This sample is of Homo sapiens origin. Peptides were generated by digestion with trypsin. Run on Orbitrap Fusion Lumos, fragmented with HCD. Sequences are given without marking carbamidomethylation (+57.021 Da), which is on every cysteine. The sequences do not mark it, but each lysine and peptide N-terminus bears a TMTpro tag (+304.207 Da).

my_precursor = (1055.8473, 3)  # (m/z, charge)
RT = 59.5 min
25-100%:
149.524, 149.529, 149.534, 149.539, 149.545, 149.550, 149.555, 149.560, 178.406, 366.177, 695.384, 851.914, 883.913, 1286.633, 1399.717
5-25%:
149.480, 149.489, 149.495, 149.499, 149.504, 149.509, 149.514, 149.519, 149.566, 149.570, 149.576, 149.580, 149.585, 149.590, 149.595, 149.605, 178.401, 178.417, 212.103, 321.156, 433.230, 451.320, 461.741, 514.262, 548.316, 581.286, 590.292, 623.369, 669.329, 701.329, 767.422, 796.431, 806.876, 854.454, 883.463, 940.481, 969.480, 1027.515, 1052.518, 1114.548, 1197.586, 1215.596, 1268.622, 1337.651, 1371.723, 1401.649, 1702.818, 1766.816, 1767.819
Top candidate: GWFTSGSSTALPGPNPSTM(ox)DSGSGDK, confident
Modified residues: oxidation on M19 | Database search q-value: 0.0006 | Protein match: Putative monooxygenase p33MONOX (KIAA1191, Q96A73) | Protein positions: 190-215 | Protein's organism: Homo sapiens
Fragment annotation:
mz,ion
451.32,y1+
623.37,y3+
767.42,y5+
854.45,y6+
969.48,y7+
1401.65,y11+
701.33,y11++
806.88,y13++
1766.82,y15+
883.91,y15++
548.32,b2+
695.38,b3+
796.43,b4+
883.46,b5+
940.48,b6+
1027.52,b7+
1114.55,b8+
1215.60,b9+
1286.63,b10+
1399.72,b11+
1052.52,y8-CH4SO+
1337.65,y11-CH4SO+
669.33,y11-CH4SO++
1702.82,y15-CH4SO+
851.91,y15-CH4SO++
1197.59,b9-H2O+
1268.62,b10-H2O+
1371.72,a11+
366.18,PGPN internal
1767.82,y15+ isotope